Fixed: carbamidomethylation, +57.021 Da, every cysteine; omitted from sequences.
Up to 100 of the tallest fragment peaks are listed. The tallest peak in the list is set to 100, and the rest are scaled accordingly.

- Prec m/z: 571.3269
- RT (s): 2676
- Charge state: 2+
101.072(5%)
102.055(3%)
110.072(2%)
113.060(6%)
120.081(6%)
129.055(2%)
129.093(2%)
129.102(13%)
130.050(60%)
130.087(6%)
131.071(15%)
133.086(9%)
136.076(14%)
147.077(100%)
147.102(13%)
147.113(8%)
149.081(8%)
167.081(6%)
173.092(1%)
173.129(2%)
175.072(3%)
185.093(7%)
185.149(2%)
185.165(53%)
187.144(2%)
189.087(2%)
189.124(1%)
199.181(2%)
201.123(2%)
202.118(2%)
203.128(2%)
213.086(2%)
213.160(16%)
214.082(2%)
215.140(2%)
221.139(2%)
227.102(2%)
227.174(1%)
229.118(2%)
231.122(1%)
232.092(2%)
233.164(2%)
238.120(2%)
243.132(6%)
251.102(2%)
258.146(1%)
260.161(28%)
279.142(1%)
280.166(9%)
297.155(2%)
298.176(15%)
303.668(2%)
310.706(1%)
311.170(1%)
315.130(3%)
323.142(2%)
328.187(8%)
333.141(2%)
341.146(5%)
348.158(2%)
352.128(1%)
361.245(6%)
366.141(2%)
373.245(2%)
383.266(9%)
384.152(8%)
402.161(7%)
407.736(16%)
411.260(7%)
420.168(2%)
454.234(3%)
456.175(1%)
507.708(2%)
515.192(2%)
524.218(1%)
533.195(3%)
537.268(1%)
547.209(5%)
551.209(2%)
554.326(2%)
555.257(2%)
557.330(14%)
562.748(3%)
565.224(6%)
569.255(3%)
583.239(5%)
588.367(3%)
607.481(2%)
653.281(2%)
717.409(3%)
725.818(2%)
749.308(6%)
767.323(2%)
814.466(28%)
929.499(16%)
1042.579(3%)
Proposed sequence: VLDPENLTLK
Posterior probability: 0.99
Mods: none
Calculated monoisotopic mass: 1140.6390 Da
Intensity explained: 28%
Specificity: one end was not made by the enzyme
Order not shown by the fragments: N6-L7, T8-L9
Ions assigned:
E immonium	102.055
y(1)-H2O	129.102
y(1)-NH3	130.087
y(1)	147.113
a(2)	185.165
b(2)	213.160
b(3)	328.187
internal PEN	341.146
y(3)	361.245
y(7)(2+)	407.736
internal DPEN	456.175
y(5)	588.367
y(6)	717.409
y(7)	814.466
y(8)	929.499
y(9)	1042.579

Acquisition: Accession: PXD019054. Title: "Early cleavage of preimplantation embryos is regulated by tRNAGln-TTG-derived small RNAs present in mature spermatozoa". Sampled organism(s): Sus scrofa domesticus. Recorded for this sample: material: mature oocyte lysate; extract: RNA pull-down eluate. Digestion enzyme: trypsin. Recorded on Q Exactive HF.